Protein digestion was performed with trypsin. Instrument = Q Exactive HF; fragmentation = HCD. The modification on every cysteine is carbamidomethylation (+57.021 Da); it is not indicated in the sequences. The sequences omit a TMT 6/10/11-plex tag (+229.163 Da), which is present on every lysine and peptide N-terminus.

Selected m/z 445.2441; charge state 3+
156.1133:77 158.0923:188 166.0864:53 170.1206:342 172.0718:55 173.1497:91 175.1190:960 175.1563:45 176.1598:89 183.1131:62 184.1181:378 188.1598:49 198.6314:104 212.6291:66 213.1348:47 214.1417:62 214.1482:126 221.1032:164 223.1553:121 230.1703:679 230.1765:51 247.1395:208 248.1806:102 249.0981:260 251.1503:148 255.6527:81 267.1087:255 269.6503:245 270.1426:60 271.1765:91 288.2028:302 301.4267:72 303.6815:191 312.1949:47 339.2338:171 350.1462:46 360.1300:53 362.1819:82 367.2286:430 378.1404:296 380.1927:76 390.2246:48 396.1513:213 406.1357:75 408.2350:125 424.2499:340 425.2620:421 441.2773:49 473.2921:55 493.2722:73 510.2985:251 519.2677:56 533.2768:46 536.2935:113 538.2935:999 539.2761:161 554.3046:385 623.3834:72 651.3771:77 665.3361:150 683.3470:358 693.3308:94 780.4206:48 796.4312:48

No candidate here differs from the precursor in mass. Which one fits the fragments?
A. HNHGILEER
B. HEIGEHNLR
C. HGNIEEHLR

Pick C, HGNIEEHLR. Counting the matched b and y ions gives 3 for A, 4 for B and 15 for C.

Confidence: 99%
Peak assignments: 158.0923 (y1-17); 172.0718 (GN internal); 175.1190 (y1); 184.1181 (b1^2); 212.6291 (b2^2); 213.1348 (y3^2); 223.1553 (HL-28 internal); 230.1703 (tag ion); 249.0981 (EH-18 internal); 251.1503 (HL internal); 267.1087 (EH internal); 269.6503 (b3^2); 271.1765 (y2-17); 288.2028 (y2); 339.2338 (a1); 362.1819 (EHL-18 internal); 367.2286 (b1); 378.1404 (EEH-18 internal); 380.1927 (EHL internal); 396.1513 (EEH internal); 408.2350 (y3-17); 424.2499 (b2); 425.2620 (y3); 510.2985 (a3); 536.2935 (y4-18); 538.2935 (b3); 554.3046 (y4); 623.3834 (a4); 651.3771 (b4); 665.3361 (y5-18); 683.3470 (y5); 780.4206 (b5); 796.4312 (y6)